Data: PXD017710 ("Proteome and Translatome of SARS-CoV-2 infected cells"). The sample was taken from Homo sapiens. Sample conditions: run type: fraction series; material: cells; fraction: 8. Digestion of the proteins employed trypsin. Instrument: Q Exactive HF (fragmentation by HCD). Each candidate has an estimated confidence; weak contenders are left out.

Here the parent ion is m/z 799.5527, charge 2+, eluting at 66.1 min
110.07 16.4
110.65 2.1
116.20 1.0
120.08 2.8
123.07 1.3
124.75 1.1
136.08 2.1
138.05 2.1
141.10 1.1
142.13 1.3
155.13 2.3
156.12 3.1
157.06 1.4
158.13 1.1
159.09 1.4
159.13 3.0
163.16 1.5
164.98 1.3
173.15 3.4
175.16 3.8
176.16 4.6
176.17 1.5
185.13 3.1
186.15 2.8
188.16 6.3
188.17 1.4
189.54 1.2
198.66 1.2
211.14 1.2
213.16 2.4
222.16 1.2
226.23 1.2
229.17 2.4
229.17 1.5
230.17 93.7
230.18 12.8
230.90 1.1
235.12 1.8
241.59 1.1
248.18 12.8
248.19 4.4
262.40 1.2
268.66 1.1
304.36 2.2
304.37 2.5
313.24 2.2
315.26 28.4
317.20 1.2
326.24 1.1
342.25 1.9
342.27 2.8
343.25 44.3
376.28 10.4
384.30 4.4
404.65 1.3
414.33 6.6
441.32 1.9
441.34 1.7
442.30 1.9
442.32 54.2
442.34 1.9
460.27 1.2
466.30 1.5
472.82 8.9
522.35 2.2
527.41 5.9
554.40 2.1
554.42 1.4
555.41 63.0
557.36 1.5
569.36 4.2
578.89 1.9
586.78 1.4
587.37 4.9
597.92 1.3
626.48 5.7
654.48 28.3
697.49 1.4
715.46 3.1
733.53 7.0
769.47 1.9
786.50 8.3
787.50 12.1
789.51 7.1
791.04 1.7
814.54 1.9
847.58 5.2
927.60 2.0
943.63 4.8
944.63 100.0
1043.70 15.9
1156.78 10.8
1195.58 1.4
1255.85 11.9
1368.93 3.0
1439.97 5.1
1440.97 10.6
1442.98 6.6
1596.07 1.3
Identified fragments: int VL (213.16), cleaved tag (230.17), a1 (315.26), b1 (343.25), y1 (376.28), a2 (414.33), b2 (442.32), y4++ (472.82), y5++ (522.35), a3 (527.41), b3 (555.41), int PNK(tmt) (569.36), y6++ (578.89), a4 (626.48), b4 (654.48), y2 (733.53), parent-NH3++ (791.04), y3 (847.58), y4-NH3 (927.60), y4 (944.63), y5 (1043.70), y6 (1156.78), y7 (1255.85)
Proposed sequence: (tmt)-IVLVPNK(tmt)K(tmt)
Match probability: 99%
Could also be: -
Elemental formula: C67[13C]12H139N14[15N]3O16
Precursor error: +0.6 ppm
Matched intensity: 69%
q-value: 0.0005
Source protein: Sterol 26-hydroxylase, mitochondrial (CYP27A1, Q02318)
Location: 514-521
Measured neutral mass: 1597.091 Da
Order taken from the database: none